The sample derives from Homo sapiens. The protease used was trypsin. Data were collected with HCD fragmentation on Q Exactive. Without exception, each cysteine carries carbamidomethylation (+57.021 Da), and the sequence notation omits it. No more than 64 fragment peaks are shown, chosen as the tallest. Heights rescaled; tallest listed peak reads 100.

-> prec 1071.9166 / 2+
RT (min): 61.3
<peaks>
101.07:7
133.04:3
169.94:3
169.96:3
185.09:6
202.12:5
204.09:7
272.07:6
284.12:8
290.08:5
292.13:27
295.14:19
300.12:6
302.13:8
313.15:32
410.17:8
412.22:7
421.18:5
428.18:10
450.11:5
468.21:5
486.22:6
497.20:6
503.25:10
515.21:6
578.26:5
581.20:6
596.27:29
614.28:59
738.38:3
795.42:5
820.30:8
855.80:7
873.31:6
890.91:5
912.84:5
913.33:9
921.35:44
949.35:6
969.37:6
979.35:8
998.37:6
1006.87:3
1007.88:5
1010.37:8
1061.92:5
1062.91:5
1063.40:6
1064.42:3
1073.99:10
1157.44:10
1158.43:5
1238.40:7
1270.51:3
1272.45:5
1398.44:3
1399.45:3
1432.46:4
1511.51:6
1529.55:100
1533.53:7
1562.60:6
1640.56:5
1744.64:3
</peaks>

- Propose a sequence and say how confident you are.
  VSDPSQPCDFHYECECI [very strong]

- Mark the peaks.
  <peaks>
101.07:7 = immonium Q
133.04:3 = immonium C(cam)
169.94:3 = ?
169.96:3 = ?
185.09:6 = internal-PS
202.12:5 = ?
204.09:7 = ?
272.07:6 = internal-EC-H2O
284.12:8 = b3-H2O
290.08:5 = internal-EC
292.13:27 = y2
295.14:19 = internal-PSQ-H2O
300.12:6 = internal-SDP
302.13:8 = b3
313.15:32 = internal-PSQ
410.17:8 = ?
412.22:7 = ?
421.18:5 = y3
428.18:10 = internal-DPSQ
450.11:5 = internal-CEC
468.21:5 = b5-H2O
486.22:6 = b5
497.20:6 = ?
503.25:10 = ?
515.21:6 = ?
578.26:5 = ?
581.20:6 = y4
596.27:29 = b6-H2O
614.28:59 = b6
738.38:3 = ?
795.42:5 = ?
820.30:8 = y12-H2O^2+
855.80:7 = ?
873.31:6 = y6
890.91:5 = ?
912.84:5 = y14-NH3^2+
913.33:9 = ?
921.35:44 = y14^2+
949.35:6 = ?
969.37:6 = ?
979.35:8 = ?
998.37:6 = ?
1006.87:3 = ?
1007.88:5 = ?
1010.37:8 = y7
1061.92:5 = ?
1062.91:5 = precursor-H2O^2+
1063.40:6 = precursor-NH3^2+
1064.42:3 = ?
1073.99:10 = ?
1157.44:10 = y8
1158.43:5 = ?
1238.40:7 = ?
1270.51:3 = b11
1272.45:5 = y9
1398.44:3 = ?
1399.45:3 = ?
1432.46:4 = ?
1511.51:6 = ?
1529.55:100 = y11
1533.53:7 = ?
1562.60:6 = ?
1640.56:5 = ?
1744.64:3 = y13
</peaks>

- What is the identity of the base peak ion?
  mz=1529.55; ion=y11; description=the last 11 residues (PCDFHYECECI), charge 1+